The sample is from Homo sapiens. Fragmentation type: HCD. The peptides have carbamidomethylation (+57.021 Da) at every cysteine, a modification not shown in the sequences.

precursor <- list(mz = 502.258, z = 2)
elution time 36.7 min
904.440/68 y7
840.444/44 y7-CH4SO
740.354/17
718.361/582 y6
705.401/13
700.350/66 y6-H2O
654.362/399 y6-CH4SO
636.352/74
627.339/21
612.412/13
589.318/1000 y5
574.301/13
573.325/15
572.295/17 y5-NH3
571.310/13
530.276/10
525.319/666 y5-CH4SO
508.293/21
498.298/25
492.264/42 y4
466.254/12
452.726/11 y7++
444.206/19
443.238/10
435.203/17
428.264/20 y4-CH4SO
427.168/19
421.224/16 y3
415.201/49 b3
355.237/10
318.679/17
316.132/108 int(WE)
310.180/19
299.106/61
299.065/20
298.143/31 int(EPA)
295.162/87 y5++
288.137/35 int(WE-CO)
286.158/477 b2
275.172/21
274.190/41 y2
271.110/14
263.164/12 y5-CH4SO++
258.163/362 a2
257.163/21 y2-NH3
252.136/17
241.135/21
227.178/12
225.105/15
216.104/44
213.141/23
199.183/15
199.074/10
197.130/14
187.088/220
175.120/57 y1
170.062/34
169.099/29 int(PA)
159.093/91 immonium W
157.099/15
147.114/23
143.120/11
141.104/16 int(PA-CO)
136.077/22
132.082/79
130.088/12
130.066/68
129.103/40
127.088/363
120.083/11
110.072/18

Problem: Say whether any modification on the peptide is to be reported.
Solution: Yes, it bears oxidation on M6.

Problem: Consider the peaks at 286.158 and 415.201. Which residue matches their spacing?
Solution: The interval measures 129.043 and matches glutamate (E), residue mass 129.043.

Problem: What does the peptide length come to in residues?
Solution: 8 amino acid residues.

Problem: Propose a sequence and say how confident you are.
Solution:
#1 VWEPAM[+15.9949]VR | firm, 99%

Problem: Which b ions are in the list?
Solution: b2 and b3.

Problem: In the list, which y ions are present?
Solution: y1, y2, y3, y4, y5, y6 and y7.

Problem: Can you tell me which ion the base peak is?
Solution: m/z 589.318 is identified as y5, representing the last 5 residues (PAMVR), charge 1+.

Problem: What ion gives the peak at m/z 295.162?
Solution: m/z: 295.162 | Ion: y5++ | Description: the last 5 residues (PAMVR), charge 2+